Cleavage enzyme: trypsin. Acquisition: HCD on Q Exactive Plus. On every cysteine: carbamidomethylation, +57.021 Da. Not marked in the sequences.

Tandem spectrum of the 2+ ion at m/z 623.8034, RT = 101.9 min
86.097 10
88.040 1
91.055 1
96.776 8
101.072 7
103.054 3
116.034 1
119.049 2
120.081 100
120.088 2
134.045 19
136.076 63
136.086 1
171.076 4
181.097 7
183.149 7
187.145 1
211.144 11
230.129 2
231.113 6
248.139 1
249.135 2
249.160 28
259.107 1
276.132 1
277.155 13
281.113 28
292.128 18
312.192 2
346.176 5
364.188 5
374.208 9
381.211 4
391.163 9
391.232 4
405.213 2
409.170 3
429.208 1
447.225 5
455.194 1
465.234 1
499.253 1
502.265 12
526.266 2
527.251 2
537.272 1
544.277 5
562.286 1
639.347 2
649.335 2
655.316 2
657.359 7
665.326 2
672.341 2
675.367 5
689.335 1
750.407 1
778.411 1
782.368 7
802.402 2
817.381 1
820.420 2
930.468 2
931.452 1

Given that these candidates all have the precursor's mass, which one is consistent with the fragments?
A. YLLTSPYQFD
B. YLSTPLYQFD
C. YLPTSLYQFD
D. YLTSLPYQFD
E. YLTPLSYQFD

Answer B: YLSTPLYQFD.

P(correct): 99%
Peak labels: 134.045 -> y1 +D; 281.113 -> y2 +F; 409.170 -> y3 +Q; 782.368 -> y6 +PLY; 277.155 -> b2 +YL; 364.188 -> b3 +S; 465.234 -> b4 +T; 562.286 -> b5 +P; 675.367 -> b6 +L; 116.034 -> y1-H2O; 391.163 -> y3-H2O; 346.176 -> b3-H2O; 447.225 -> b4-H2O; 544.277 -> b5-H2O; 657.359 -> b6-H2O; 820.420 -> b7-H2O; 249.160 -> a2; 183.149 -> internal PL-CO; 211.144 -> internal PL; 248.139 -> internal QF-CO; 276.132 -> internal QF; 292.128 -> internal YQ; 312.192 -> internal TPL; 374.208 -> internal PLY; 405.213 -> internal LYQ; 502.265 -> internal PLYQ; 649.335 -> internal PLYQF; 86.097 -> imm. L/I; 88.040 -> imm. D; 101.072 -> imm. Q; 120.081 -> imm. F; 136.076 -> imm. Y